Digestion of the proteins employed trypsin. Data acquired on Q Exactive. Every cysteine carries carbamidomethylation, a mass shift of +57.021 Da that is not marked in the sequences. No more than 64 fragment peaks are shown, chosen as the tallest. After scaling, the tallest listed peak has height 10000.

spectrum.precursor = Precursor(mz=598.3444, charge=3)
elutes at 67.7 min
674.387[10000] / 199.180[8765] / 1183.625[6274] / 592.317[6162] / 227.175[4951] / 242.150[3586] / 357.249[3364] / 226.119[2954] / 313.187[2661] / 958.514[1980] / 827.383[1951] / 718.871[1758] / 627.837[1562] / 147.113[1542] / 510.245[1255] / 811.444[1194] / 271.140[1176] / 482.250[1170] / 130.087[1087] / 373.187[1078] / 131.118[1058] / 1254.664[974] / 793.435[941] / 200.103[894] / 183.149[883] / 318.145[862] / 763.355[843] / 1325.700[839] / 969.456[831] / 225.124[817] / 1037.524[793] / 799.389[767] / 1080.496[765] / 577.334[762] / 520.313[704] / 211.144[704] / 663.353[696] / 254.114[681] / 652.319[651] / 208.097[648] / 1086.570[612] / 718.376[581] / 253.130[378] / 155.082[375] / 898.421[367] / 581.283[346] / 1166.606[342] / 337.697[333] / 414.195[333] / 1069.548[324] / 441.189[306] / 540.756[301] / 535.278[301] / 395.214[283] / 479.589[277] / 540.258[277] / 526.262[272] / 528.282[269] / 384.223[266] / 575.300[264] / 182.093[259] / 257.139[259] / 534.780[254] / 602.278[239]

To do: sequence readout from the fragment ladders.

Converting the precursor at m/z 598.3444 (3+) to neutral mass gives 1792.011 Da.

y ions: C-terminus first, starting mass water plus a proton (19.018):
y1 147.113: +128.095 = K
y3 357.249: +210.136 = a gap (could be L/I + P, in either order)
y4 520.313: +163.064 = Y
y5 577.334: +57.021 = G
y6 674.387: +97.053 = P
y7 811.444: +137.057 = H
y8 958.514: +147.070 = F
y9 1086.570: +128.056 = Q
y10 1183.625: +97.055 = P
y11 1254.664: +71.039 = A
y12 1325.700: +71.036 = A
Gap between the last y ion and the whole peptide (MH+): 467.32 = residues not identified by this step

That gives [467.32 Da]AAPQFHPGY[210.136 Da]K; these steps do not settle the rest.

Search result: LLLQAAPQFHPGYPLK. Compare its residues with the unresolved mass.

467.32 Da is LLLQ, whose residues add up to 467.311.
210.136 Da is PL, whose residues add up to 210.137.
Peptide mass: 1792.004 Da (calculated).

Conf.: secure, 99%
Ion assignments: 130.087 -> y1-NH3, 147.113 -> y1, 155.082 -> PG internal, 183.149 -> PL-CO internal, 199.180 -> a2, 200.103 -> QA internal, 211.144 -> PL internal, 226.119 -> PQ internal, 227.175 -> b2, 242.150 -> LQ internal, 271.140 -> QAA internal, 313.187 -> LQA internal, 318.145 -> PGY internal, 337.697 -> y6(2+), 357.249 -> y3, 373.187 -> PQF internal, 384.223 -> LQAA internal, 510.245 -> PQFH internal, 520.313 -> y4, 528.282 -> PGYPL internal, 535.278 -> y9-NH3(2+), 577.334 -> y5, 592.317 -> y10(2+), 627.837 -> y11(2+), 663.353 -> y12(2+), 674.387 -> y6, 718.871 -> y13-NH3(2+), 811.444 -> y7, 958.514 -> y8, 1069.548 -> y9-NH3, 1086.570 -> y9, 1166.606 -> y10-NH3, 1183.625 -> y10, 1254.664 -> y11, 1325.700 -> y12